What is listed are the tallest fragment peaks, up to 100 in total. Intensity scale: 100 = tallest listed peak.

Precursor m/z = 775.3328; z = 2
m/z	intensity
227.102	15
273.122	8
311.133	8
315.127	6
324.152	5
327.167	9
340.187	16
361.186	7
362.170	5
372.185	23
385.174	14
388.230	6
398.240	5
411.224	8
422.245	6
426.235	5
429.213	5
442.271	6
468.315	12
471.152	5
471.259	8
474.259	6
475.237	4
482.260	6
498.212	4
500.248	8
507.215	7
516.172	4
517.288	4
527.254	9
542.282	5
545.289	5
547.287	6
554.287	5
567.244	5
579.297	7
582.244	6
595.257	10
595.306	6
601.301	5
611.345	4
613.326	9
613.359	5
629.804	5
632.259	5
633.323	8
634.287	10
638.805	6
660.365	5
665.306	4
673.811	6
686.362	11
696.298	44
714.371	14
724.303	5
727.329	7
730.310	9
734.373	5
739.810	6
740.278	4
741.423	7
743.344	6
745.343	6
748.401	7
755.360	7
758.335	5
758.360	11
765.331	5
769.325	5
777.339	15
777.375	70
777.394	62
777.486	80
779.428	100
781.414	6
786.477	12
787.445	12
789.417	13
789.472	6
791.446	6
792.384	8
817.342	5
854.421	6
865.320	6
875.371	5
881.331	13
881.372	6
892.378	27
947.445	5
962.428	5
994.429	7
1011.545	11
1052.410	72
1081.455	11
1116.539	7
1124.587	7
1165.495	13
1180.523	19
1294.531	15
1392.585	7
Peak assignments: y3 361.19; y4 474.26; y5 634.29; y7 892.38; y8 1052.41; y9 1165.50; y10 1294.53; y11++ 696.30; y12++ 739.81; b4 385.17; y6-H2O 745.34; y7-NH3 875.37; b7-H2O 769.33
Sequence: ASPEIC(+57.02)EEC(+57.02)IGER (99%)
Modifications: carbamidomethylation on C6 and carbamidomethylation on C9
Calculated monoisotopic mass: 1548.6548 Da
Precursor mass error: -2.4 ppm
Share of listed intensity explained: 20%
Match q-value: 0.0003

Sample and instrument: The sample is from Arabidopsis thaliana. Conditions of this sample: extract: IgG bead affinity purification, in-gel tryptic digest. Proteolytic enzyme: trypsin. Measured on maXis.